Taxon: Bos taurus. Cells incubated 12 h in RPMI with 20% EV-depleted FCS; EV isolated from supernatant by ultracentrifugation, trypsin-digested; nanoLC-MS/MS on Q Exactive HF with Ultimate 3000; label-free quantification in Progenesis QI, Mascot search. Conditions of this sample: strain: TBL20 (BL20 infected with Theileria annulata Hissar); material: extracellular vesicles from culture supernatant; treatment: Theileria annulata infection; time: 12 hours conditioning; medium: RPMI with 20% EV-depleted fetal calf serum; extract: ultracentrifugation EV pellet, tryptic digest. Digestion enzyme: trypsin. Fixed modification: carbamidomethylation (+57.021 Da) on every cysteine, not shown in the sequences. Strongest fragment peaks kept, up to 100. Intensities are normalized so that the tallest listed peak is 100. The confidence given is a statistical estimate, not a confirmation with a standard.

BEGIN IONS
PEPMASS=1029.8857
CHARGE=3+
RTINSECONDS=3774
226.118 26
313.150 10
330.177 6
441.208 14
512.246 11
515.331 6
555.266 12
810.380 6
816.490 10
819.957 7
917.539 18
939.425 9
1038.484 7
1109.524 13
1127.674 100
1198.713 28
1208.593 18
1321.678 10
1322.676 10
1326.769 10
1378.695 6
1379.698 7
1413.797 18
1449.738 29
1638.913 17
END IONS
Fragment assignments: {"226.118": "int. PQ", "313.150": "int. PQS", "441.208": "int. PQSQ", "512.246": "int. PQSQA", "515.331": "y4+", "555.266": "b9++", "810.380": "b6+", "816.490": "y7+", "819.957": "y15++", "917.539": "y8+", "939.425": "b7+", "1038.484": "b8+", "1109.524": "b9+", "1127.674": "y10+", "1198.713": "y11+", "1208.593": "b10+", "1321.678": "b11+", "1322.676": "b11+ 13C", "1326.769": "y12+", "1378.695": "b12+", "1379.698": "b12+ 13C", "1413.797": "y13+", "1449.738": "b13+", "1638.913": "y15+"}
Top hit: (+42.01)-MIKEEHEVAVLGAPQSQAPLTTTVINIR
Confidence in the match: moderate
Lower-ranked matches: MIK(+42.01)EEHEVAVLGAPQSQAPLTTTVINIR [very low]
Localization is not certain.
Measured neutral mass: 3086.635 Da